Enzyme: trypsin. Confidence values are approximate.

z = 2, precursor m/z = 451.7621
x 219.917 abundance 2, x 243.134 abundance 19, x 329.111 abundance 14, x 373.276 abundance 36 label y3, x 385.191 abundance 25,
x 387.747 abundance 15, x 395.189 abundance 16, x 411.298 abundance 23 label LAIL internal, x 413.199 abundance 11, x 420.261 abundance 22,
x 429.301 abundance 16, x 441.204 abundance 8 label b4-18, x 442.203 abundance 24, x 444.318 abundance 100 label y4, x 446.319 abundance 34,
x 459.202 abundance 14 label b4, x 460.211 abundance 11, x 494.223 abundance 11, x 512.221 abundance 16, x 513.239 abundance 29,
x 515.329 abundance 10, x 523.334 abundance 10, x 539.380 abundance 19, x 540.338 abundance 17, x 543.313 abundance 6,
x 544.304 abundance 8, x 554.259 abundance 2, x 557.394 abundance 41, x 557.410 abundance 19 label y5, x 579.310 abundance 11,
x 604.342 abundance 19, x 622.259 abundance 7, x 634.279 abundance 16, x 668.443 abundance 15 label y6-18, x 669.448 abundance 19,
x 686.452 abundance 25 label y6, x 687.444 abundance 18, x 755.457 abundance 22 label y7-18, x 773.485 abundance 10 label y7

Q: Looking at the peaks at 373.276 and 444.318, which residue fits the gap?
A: A residue mass of 71.037, that of alanine (A), matches the observed gap of 71.042.

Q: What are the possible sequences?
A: ESELAILK, probability 0.98

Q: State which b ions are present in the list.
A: b4.

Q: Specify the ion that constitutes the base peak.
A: The signal at m/z 444.318 is annotated y4: the last 4 residues (AILK), charge 1+.

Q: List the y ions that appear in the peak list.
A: y3, y4, y5, y6 and y7.

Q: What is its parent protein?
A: Myosin-11 (LOC104215246, A0A1U7V539, Nicotiana sylvestris), residues 564 to 571 (not unique: other genes encoding it, 2).